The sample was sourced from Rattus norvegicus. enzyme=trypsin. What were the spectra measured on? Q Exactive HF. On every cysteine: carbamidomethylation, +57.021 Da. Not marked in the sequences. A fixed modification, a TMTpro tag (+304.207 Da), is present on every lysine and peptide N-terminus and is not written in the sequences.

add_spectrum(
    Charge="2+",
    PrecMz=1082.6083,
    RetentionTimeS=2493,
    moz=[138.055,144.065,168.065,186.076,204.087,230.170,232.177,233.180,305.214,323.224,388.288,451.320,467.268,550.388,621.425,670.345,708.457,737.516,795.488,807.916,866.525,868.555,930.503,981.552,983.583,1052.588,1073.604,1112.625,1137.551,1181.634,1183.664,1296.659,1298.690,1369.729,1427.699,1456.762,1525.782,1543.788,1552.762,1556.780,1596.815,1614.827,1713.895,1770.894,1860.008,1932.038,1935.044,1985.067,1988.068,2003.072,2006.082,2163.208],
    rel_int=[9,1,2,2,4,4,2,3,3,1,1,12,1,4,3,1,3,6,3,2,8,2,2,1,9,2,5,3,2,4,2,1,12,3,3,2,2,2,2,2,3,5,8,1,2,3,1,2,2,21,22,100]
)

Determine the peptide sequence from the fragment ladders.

Precursor m/z = 1082.6083, charge = 2+, neutral mass = 2163.202 Da.

y series read C-terminus first; origin at water plus a proton (19.018):
y1 451.320: +432.302 = K(+304.21)
y2 550.388: +99.068 = V
y3 621.425: +71.037 = A
y4 708.457: +87.032 = S
y5 795.488: +87.031 = S
y6 866.525: +71.037 = A
y7 981.552: +115.027 = D
y8 1052.588: +71.036 = A
y9 1181.634: +129.046 = E
y10 1296.659: +115.025 = D
y11 1427.699: +131.040 = M
Remainder from the last y ion to MH+: 736.51 = K(+304.21) with the terminal +304.21

b ladder, starting at 1.007 for a proton, read from the N-terminus:
b1 737.516: +736.509 = K(+304.21) with the terminal +304.21
b2 868.555: +131.039 = M
b3 983.583: +115.028 = D
b4 1112.625: +129.042 = E
b5 1183.664: +71.039 = A
b6 1298.690: +115.026 = D
b7 1369.729: +71.039 = A
b8 1456.762: +87.033 = S
b9 1543.788: +87.026 = S
b10 1614.827: +71.039 = A
b11 1713.895: +99.068 = V
From the last b ion to the whole peptide (MH+ - H2O): 432.30 = K(+304.21)

The matched peptide reads KMDEADASSAVK and has a calculated mass of 2163.203 Da.

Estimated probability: 0.99
Peaks accounted for: 451.320 is y1 | 550.388 is y2 | 621.425 is y3 | 708.457 is y4 | 795.488 is y5 | 866.525 is y6 | 981.552 is y7 | 1052.588 is y8 | 1181.634 is y9 | 1296.659 is y10 | 1427.699 is y11 | 737.516 is b1 | 868.555 is b2 | 983.583 is b3 | 1112.625 is b4 | 1183.664 is b5 | 1298.690 is b6 | 1369.729 is b7 | 1456.762 is b8 | 1543.788 is b9 | 1614.827 is b10 | 807.916 is b10++ | 1713.895 is b11 | 1525.782 is b9-H2O | 1596.815 is b10-H2O | 1073.604 is p-H2O++ | 305.214 is intact tag